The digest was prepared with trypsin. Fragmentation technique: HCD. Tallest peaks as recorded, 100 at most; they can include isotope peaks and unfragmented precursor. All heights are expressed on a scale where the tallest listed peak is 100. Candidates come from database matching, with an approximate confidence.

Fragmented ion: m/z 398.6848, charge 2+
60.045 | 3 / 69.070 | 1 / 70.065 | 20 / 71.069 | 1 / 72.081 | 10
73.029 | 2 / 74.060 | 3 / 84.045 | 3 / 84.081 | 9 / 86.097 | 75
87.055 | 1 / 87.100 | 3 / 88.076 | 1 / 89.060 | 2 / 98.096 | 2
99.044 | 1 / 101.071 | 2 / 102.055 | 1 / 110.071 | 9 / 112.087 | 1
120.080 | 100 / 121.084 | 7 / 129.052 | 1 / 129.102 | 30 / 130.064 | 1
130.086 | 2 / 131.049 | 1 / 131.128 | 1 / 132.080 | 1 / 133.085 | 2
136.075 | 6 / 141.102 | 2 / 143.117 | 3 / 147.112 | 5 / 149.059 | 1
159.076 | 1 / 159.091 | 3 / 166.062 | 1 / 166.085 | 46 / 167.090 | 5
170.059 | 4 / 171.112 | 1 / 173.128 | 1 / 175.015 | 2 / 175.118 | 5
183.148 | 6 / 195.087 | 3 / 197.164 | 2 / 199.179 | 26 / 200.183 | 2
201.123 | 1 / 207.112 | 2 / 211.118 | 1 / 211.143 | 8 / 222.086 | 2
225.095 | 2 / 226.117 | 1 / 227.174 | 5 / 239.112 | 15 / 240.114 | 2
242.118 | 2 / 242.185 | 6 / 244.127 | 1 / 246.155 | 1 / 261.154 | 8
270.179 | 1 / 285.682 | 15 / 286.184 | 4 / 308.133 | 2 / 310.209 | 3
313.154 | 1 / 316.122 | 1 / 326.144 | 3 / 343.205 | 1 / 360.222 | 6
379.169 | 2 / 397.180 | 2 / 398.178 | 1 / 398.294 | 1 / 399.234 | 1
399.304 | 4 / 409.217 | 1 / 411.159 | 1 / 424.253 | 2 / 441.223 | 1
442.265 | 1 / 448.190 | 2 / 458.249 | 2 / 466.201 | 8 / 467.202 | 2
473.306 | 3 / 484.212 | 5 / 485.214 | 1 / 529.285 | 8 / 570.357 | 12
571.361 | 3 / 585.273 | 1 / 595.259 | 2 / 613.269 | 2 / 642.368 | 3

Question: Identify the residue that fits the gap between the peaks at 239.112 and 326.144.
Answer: The gap amounts to 87.032; the matching residue is serine (S) at residue mass 87.032.

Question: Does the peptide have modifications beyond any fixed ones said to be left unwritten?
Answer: None.

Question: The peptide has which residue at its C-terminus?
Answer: Phenylalanine, symbol F.

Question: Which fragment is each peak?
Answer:
- y1 +F, 166.09
- y2 +F, 313.15
- b2 +TH, 239.11
- b3 +S, 326.14
- b5 +AS, 484.21
- b3-H2O, 308.13
- b4-H2O, 379.17
- b5-H2O, 466.20
- b6-H2O, 613.27
- a1, 74.06
- a2, 211.12
- immonium S, 60.05
- immonium H, 110.07
- immonium F, 120.08
- immonium F M+1, 121.08
- y1 M+1, 167.09
- b2 M+1, 240.11
- b5-H2O M+1, 467.20
- b5 M+1, 485.21

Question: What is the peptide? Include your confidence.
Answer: THSASFF
Est. probability: 0.85

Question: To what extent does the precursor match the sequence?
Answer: Referenced to the computed m/z of 398.6849, the error is -0.1 ppm.

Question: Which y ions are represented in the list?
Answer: y1 and y2.